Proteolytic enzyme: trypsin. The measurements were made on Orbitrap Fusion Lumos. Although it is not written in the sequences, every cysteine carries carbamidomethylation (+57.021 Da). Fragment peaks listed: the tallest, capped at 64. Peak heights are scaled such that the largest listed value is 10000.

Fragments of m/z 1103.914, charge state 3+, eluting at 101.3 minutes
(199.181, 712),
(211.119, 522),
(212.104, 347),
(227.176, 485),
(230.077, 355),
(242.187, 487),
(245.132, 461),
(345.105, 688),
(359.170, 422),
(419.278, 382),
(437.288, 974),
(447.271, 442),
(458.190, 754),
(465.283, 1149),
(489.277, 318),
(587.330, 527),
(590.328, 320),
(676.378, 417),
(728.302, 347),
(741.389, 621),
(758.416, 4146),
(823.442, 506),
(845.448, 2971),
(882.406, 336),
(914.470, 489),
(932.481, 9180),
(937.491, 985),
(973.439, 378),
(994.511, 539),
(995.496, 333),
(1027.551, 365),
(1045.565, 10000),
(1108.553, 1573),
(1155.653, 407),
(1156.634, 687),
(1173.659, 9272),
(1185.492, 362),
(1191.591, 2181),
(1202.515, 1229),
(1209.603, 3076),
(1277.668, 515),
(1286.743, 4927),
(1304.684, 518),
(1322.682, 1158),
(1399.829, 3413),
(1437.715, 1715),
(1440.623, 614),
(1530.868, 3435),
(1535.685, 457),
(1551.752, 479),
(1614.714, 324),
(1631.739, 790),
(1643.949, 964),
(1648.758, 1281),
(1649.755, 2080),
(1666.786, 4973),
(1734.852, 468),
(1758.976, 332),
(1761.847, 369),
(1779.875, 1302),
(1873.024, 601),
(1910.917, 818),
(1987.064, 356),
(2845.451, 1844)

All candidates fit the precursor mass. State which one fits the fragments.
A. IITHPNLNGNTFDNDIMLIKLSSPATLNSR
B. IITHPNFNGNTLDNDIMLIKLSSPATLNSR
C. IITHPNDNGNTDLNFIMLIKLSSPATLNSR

IITHPNFNGNTLDNDIMLIKLSSPATLNSR, candidate B.

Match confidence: confident
Peak assignments: 489.277 is y4, 590.328 is y5, 758.416 is y7, 845.448 is y8, 932.481 is y9, 1045.565 is y10, 1173.659 is y11, 587.330 is y11(2+), 1286.743 is y12, 1399.829 is y13, 1530.868 is y14, 1643.949 is y15, 1758.976 is y16, 1873.024 is y17, 2845.451 is y26, 227.176 is b2, 465.283 is b4, 676.378 is b6, 823.442 is b7, 937.491 is b8, 994.511 is b9, 1108.553 is b10, 1209.603 is b11, 1322.682 is b12, 1437.715 is b13, 1551.752 is b14, 1666.786 is b15, 1779.875 is b16, 1910.917 is b17, 359.170 is y3-NH3, 741.389 is y7-NH3, 914.470 is y9-H2O, 1027.551 is y10-H2O, 1155.653 is y11-H2O, 1156.634 is y11-NH3, 447.271 is b4-H2O, 1191.591 is b11-H2O, 1304.684 is b12-H2O, 1649.755 is b15-NH3, 1761.847 is b16-H2O, 199.181 is a2, 437.288 is a4, 212.104 is int. PN, 230.077 is int. DN, 242.187 is int. IK, 245.132 is int. IM, 345.105 is int. DND, 458.190 is int. LDND